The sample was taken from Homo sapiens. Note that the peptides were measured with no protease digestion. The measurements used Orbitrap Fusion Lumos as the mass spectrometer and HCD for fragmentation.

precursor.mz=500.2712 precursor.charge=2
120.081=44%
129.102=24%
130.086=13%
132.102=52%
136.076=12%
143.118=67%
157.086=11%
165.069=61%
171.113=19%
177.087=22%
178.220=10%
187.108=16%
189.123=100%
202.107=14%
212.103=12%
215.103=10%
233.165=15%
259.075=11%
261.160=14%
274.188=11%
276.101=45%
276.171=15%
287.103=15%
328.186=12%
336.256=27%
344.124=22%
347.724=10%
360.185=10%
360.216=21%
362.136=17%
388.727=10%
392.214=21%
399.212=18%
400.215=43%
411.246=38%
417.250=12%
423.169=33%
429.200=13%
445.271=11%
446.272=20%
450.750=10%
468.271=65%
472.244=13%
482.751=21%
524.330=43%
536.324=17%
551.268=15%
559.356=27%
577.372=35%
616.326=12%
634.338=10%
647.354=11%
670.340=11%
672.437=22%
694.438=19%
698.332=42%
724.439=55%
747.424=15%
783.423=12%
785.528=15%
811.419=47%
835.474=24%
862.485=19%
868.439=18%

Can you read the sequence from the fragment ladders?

The neutral mass is 998.528 Da for the 2+ precursor at m/z 500.2712.

y series read C-terminus first; origin at water plus a proton (19.018):
y1 132.102: +113.084 = L/I
y2 189.123: +57.021 = G
y 577.372: +388.249 = a gap, not read here
y 724.439: +147.067 = F
Taking the last y ion from MH+ leaves 275.10 = a gap that fits M(+15.99) + Q (order open)

b ions read from the N-terminal end; the starting point is a proton (1.007):
b2 276.101: +275.094 = a gap that fits M(+15.99) + Q (order open)
b3 423.169: +147.068 = F
b4 551.268: +128.099 = K
b5 698.332: +147.064 = F
b6 811.419: +113.087 = L/I
b7 868.439: +57.020 = G
From the last b ion up to MH+ less water: 113.09 = L/I

Reading, N- to C-terminus: <gap 275.094>FKFLGL (unresolved stretches are given as masses). Any L could be I.

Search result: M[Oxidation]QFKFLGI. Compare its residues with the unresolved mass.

275.094 Da is M[Oxidation]Q, whose residues add up to 275.094.
Whole peptide: calculated 998.526 Da, measured 998.528.

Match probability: 99%
Fragment matches:
120.081	immonium F
132.102	y1
171.113	y2-H2O
189.123	y2
212.103	b2-CH4SO
259.075	b2-NH3
276.101	b2
423.169	b3
468.271	precursor-CH4SO(2+)
536.324	FKFL internal
551.268	b4
577.372	y5
634.338	b5-CH4SO
670.340	a5
698.332	b5
724.439	y6
747.424	b6-CH4SO
783.423	a6
811.419	b6
835.474	y7-NH3
868.439	b7